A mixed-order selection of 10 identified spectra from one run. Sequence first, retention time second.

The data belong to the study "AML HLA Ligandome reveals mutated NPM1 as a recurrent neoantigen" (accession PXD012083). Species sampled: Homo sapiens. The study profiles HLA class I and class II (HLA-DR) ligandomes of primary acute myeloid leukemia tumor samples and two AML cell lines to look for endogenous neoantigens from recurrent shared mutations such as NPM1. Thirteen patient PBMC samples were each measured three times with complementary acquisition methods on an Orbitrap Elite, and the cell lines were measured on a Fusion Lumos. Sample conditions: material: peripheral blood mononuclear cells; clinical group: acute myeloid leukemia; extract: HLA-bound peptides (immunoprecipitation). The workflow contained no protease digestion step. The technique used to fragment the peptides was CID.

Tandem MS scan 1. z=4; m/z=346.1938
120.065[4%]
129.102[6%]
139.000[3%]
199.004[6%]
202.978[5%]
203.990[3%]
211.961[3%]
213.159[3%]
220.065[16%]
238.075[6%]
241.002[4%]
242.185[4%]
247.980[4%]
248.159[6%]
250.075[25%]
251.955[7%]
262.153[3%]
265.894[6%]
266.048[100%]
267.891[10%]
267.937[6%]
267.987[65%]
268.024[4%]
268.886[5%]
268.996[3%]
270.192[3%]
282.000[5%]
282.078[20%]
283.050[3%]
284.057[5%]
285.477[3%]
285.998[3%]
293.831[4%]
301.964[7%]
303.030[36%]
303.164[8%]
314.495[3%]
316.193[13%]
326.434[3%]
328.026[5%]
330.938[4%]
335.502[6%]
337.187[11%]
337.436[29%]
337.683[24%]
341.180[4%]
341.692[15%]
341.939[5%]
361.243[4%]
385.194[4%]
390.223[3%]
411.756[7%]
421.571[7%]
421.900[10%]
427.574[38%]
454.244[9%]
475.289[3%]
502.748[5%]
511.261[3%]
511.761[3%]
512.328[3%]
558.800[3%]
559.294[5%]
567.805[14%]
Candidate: RLNKHEENLKT
Estimated probability: 0.99
What each peak is: 120.065: y(1) | 248.159: y(2) | 270.192: b(2) | 303.164: b(7)^3 | 316.193: b(5)-18^2 | 341.180: b(8)^3 | 341.692: parent-18^4 | 341.939: parent-17^4 | 361.243: y(3) | 421.571: b(10)^3 | 454.244: b(7)^2 | 475.289: y(4) | 502.748: b(8)-17^2 | 511.261: b(8)^2 | 511.761: b(8)^2+i | 512.328: b(4) | 558.800: b(9)-18^2 | 559.294: b(9)-17^2 | 567.805: b(9)^2
Recorded at 25.6 min

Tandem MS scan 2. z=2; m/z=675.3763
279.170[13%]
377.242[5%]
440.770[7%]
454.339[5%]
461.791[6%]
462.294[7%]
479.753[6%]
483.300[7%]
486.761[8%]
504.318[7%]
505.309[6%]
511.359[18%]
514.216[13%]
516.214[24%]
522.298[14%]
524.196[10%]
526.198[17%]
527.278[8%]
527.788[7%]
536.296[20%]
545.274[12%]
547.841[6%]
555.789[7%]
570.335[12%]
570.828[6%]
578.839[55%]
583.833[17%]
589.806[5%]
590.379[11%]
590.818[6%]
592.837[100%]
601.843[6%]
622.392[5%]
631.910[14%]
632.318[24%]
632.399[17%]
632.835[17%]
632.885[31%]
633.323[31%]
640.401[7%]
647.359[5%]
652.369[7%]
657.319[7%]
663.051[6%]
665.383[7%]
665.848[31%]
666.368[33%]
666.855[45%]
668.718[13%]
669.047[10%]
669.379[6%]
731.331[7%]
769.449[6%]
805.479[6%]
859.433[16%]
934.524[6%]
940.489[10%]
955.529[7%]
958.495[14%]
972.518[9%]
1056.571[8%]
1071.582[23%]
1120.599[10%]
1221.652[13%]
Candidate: KTWEEGKVLIF
Estimated probability: 0.99
What each peak is: 279.170: y(2) | 454.339: int(KVLI) | 479.753: b(8)^2 | 536.296: b(9)^2 | 545.274: b(4) | 583.833: b(10)-18^2 | 592.837: b(10)^2 | 666.368: parent-18^2 | 731.331: b(6) | 805.479: y(7) | 859.433: b(7) | 934.524: y(8) | 940.489: b(8)-18 | 958.495: b(8) | 1071.582: b(9) | 1120.599: y(9) | 1221.652: y(10)
Recorded at 133.7 min

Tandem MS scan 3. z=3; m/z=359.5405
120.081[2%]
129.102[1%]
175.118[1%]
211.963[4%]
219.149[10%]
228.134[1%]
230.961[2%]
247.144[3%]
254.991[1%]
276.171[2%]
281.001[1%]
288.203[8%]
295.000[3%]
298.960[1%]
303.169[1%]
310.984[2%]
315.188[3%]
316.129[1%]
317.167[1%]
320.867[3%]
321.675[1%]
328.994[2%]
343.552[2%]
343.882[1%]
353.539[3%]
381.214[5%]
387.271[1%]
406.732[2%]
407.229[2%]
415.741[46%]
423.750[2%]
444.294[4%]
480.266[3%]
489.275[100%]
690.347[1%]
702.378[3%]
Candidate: VFKEEGVLR
Estimated probability: 0.99
What each peak is: 120.081: Imm-F | 175.118: y(1) | 219.149: a(2) | 247.144: b(2) | 276.171: int(FK) | 288.203: y(2) | 317.167: b(5)^2 | 353.539: parent-18^3 | 387.271: y(3) | 406.732: y(7)-18^2 | 407.229: y(7)-17^2 | 415.741: y(7)^2 | 444.294: y(4) | 480.266: y(8)-18^2 | 489.275: y(8)^2 | 690.347: b(6) | 702.378: y(6)
Recorded at 64.8 min

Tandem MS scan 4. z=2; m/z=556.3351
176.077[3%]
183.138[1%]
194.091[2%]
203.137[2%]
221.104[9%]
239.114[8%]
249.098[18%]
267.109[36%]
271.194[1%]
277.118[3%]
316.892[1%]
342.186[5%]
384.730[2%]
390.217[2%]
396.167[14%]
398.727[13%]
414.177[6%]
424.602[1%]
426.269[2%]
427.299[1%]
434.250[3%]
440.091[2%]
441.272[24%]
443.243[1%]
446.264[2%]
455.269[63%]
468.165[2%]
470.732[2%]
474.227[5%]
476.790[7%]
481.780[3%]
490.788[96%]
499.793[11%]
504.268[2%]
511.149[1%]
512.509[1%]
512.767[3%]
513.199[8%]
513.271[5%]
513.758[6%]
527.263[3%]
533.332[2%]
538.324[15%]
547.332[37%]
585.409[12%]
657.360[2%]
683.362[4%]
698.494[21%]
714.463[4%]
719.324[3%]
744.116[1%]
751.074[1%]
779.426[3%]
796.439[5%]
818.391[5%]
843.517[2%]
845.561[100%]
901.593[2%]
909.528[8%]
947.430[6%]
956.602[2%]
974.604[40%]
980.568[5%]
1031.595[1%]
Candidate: HEFLRLLAL
Estimated probability: 0.99
What each peak is: 203.137: y(2) | 239.114: a(2) | 249.098: b(2)-18 | 267.109: b(2) | 277.118: int(EF) | 342.186: b(5)^2 | 390.217: b(6)-17^2 | 396.167: b(3)-18 | 398.727: b(6)^2 | 414.177: b(3) | 446.264: b(7)-18^2 | 455.269: b(7)^2 | 481.780: b(8)-18^2 | 490.788: b(8)^2 | 527.263: b(4) | 547.332: parent-18^2 | 585.409: y(5) | 683.362: b(5) | 698.494: y(6) | 779.426: b(6)-17 | 845.561: y(7) | 909.528: b(7) | 956.602: y(8)-18 | 974.604: y(8) | 980.568: b(8)
Recorded at 144.6 min

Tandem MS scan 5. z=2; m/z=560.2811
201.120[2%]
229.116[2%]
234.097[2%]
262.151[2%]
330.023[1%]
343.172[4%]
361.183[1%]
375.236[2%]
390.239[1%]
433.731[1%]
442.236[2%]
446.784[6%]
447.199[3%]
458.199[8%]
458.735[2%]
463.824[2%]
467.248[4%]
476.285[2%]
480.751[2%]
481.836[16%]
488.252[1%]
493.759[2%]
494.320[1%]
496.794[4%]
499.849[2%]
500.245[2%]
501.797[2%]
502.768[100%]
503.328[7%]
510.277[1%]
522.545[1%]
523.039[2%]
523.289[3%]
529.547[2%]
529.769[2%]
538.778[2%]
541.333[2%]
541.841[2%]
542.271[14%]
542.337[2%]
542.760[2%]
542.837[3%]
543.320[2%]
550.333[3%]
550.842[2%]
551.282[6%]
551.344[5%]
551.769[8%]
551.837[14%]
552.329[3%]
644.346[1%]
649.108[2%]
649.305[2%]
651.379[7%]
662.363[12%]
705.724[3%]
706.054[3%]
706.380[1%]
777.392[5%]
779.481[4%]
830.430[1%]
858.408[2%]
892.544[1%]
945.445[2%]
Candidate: DARDWTISR
Estimated probability: 0.99
What each peak is: 262.151: y(2) | 343.172: b(3) | 375.236: y(3) | 458.199: b(4) | 458.735: y(7)-17^2 | 467.248: y(7)^2 | 476.285: y(4) | 488.252: int(WTIS) | 493.759: y(8)-18^2 | 502.768: y(8)^2 | 551.282: parent-18^2 | 551.769: parent-17^2 | 644.346: y(5)-18 | 662.363: y(5) | 777.392: y(6) | 858.408: b(7) | 945.445: b(8)
Recorded at 68.7 min

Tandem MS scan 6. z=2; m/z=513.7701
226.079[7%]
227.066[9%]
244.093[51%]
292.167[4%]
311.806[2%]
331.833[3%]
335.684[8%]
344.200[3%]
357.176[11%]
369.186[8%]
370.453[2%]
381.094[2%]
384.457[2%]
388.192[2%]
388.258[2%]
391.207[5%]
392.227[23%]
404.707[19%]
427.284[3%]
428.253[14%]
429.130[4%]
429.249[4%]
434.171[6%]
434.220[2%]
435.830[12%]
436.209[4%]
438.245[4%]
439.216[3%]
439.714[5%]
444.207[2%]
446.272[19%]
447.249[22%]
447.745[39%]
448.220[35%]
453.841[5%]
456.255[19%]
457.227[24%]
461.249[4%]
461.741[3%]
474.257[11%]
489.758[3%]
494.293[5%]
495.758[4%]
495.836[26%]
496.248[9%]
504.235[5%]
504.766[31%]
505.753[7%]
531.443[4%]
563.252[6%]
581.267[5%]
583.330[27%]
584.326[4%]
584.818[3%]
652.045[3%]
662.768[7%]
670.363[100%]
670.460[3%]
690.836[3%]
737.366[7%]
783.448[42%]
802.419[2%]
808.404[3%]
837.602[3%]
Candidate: DQISHRASL
Estimated probability: 0.99
What each peak is: 226.079: b(2)-18 | 227.066: b(2)-17 | 244.093: b(2) | 292.167: y(5)^2 | 335.684: y(6)^2 | 357.176: b(3) | 369.186: b(6)^2 | 392.227: y(7)^2 | 404.707: b(7)^2 | 429.249: y(4)-17 | 439.216: b(8)-18^2 | 439.714: b(8)-17^2 | 444.207: b(4) | 446.272: y(4) | 447.249: y(8)-18^2 | 447.745: y(8)-17^2 | 448.220: b(8)^2 | 456.255: y(8)^2 | 504.766: parent-18^2 | 563.252: b(5)-18 | 581.267: b(5) | 583.330: y(5) | 670.363: y(6) | 737.366: b(6) | 783.448: y(7) | 808.404: b(7)
Recorded at 44.9 min

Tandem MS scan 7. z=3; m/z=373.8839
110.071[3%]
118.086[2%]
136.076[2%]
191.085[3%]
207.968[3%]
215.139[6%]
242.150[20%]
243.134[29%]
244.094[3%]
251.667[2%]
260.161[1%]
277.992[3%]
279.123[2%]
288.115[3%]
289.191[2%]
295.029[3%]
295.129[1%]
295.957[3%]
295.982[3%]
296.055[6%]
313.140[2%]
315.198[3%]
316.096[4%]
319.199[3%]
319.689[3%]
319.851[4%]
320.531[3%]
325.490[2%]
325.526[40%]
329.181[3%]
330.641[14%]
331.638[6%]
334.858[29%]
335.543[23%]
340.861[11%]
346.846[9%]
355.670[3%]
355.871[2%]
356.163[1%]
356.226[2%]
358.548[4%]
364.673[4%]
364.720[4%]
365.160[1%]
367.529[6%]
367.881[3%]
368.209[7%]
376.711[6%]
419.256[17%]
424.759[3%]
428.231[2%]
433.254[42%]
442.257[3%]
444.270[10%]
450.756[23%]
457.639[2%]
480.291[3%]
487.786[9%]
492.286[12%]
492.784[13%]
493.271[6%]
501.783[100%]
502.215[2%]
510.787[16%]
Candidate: DRLPRNIHV
Estimated probability: 0.95
What each peak is: 110.071: Imm-H | 118.086: y(1) | 319.689: b(5)^2 | 335.543: y(8)^3 | 367.881: parent-18^3 | 368.209: parent-17^3 | 376.711: b(6)^2 | 424.759: y(7)^2 | 433.254: b(7)^2 | 493.271: b(8)-17^2 | 501.783: b(8)^2
Recorded at 70.0 min

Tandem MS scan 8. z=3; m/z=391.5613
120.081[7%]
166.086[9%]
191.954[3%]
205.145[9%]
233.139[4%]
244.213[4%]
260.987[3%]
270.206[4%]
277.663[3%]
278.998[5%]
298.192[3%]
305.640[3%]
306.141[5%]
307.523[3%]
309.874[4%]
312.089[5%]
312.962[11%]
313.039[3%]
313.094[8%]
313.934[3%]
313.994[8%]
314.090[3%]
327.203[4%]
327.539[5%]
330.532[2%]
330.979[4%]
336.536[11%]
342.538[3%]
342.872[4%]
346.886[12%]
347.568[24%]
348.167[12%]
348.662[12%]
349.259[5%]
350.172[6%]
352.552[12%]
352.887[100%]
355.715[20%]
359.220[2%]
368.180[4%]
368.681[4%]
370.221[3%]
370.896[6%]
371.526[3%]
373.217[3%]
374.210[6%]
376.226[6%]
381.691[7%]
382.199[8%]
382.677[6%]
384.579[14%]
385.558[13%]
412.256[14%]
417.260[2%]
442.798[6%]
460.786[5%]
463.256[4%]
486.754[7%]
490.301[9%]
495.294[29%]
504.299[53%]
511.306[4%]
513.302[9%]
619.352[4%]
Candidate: RLFHRIPSF
Estimated probability: 0.99
What each peak is: 120.081: Imm-F | 166.086: y(1) | 277.663: b(4)^2 | 350.172: y(3) | 355.715: b(5)^2 | 385.558: parent-18^3 | 412.256: b(6)^2 | 417.260: b(3) | 460.786: b(7)^2 | 463.256: y(4) | 495.294: b(8)-18^2 | 504.299: b(8)^2 | 619.352: y(5)
Recorded at 103.5 min

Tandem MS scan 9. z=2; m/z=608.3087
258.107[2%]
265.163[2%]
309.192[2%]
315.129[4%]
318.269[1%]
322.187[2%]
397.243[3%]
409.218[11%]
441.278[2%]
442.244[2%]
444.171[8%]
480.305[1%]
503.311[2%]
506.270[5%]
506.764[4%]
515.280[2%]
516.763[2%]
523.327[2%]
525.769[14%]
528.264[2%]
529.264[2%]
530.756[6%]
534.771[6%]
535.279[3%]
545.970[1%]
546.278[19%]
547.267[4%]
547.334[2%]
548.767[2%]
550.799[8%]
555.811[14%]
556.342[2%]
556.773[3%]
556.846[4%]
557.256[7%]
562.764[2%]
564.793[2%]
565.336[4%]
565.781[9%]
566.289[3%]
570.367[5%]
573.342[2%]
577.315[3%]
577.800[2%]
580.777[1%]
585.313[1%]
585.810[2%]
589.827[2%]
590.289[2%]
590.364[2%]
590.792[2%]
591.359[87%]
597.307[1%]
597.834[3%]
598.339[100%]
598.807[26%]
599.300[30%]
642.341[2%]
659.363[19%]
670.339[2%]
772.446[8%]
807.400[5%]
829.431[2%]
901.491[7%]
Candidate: DAQEILHSRF
Estimated probability: 0.99
What each peak is: 315.129: b(3) | 322.187: y(2) | 409.218: y(3) | 442.244: y(7)-18^2 | 444.171: b(4) | 506.270: y(8)-18^2 | 506.764: y(8)-17^2 | 515.280: y(8)^2 | 516.763: b(9)-18^2 | 525.769: b(9)^2 | 528.264: y(4)-18 | 529.264: a(5) | 546.278: y(4) | 550.799: y(9)^2 | 557.256: b(5) | 599.300: parent-18^2 | 642.341: y(5)-17 | 659.363: y(5) | 670.339: b(6) | 772.446: y(6) | 807.400: b(7) | 901.491: y(7)
Recorded at 106.9 min

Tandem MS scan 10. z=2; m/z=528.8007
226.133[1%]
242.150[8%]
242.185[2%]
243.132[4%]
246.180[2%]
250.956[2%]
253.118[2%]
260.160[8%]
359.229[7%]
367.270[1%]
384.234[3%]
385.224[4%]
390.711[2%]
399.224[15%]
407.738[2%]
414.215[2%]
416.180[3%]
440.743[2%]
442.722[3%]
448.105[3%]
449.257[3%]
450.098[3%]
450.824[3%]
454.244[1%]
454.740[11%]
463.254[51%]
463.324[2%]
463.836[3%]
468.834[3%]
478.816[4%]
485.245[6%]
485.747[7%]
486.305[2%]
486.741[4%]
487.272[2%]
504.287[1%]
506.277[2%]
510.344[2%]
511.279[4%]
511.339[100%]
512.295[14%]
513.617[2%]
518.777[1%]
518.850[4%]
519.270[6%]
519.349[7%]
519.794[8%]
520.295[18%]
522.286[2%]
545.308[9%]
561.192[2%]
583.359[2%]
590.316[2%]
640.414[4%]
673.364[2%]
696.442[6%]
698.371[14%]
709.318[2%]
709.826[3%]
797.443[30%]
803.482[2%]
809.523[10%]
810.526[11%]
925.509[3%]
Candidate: NRLQWVQL
Estimated probability: 0.99
What each peak is: 242.150: y(2)-18 | 243.132: y(2)-17 | 260.160: y(2) | 359.229: y(3) | 384.234: b(3) | 390.711: b(6)-17^2 | 399.224: b(6)^2 | 414.215: int(QWV) | 454.244: b(7)-18^2 | 454.740: b(7)-17^2 | 463.254: b(7)^2 | 512.295: b(4) | 519.794: parent-18^2 | 545.308: y(4) | 673.364: y(5) | 698.371: b(5) | 797.443: b(6) | 925.509: b(7)
Recorded at 133.1 min